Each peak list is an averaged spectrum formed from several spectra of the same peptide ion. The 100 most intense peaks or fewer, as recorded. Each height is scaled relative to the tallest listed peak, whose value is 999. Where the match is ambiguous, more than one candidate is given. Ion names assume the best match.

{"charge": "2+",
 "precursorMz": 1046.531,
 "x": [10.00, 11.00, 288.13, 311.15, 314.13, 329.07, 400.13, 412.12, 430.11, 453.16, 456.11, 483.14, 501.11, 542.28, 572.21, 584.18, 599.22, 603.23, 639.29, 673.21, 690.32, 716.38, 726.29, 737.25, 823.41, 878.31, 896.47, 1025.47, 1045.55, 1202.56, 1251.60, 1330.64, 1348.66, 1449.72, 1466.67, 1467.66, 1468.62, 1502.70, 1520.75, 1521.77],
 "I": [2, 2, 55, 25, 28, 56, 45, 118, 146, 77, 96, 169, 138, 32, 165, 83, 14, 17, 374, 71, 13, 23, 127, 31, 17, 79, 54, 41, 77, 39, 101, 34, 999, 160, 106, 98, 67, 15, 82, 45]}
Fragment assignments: 412.12 b5-H2O; 430.11 b5; 453.16 y5-H2O; 483.14 b6-H2O; 501.11 b6; 542.28 y6; 572.21 b7; 639.29 y7; 726.29 b9-H2O; 823.41 b10-H2O; 896.47 y10; 1025.47 y11; 1251.60 y13; 1330.64 y14-H2O; 1348.66 y14; 1449.72 y15; 1502.70 y16-H2O; 1520.75 y16; 1521.77 y16 M+1
Candidates:
- AAATDAAATPPEEVSAPAPAGVK: 90%
PTMs: none
Theoretical neutral mass: 2091.0484 Da
Explained intensity: 74%

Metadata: Taxonomy: Zea mays. MS2 fragmentation method: HCD. Fragments were measured at unit resolution, so match them within 0.5 m/z.